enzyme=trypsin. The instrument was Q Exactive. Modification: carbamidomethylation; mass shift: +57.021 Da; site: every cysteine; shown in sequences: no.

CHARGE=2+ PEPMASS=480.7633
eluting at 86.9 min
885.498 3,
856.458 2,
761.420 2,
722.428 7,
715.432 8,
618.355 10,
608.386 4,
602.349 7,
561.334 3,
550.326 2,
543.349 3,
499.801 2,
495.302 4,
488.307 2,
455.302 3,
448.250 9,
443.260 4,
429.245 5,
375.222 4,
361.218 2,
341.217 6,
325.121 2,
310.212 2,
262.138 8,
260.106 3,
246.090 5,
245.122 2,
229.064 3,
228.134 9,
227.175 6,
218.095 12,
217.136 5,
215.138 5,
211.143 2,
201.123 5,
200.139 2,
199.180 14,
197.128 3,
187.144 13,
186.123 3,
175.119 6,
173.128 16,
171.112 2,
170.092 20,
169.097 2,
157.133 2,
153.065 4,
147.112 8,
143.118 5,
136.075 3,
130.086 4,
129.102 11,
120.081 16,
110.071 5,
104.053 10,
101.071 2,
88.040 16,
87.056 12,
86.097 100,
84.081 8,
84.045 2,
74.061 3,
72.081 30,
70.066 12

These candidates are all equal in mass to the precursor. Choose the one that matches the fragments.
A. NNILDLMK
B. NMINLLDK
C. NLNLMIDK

B; NMINLLDK.

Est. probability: 0.99
Fragment annotation: imm(K-NH3) (84.08) | imm(L/I) (86.10) | a1 (87.06) | imm(D) (88.04) | imm(M) (104.05) | y1-H2O (129.10) | y1-NH3 (130.09) | y1 (147.11) | a2 (218.10) | b2-NH3 (229.06) | b2 (246.09) | y2 (262.14) | int INL (341.22) | y3 (375.22) | y4 (488.31) | y5 (602.35) | y6 (715.43)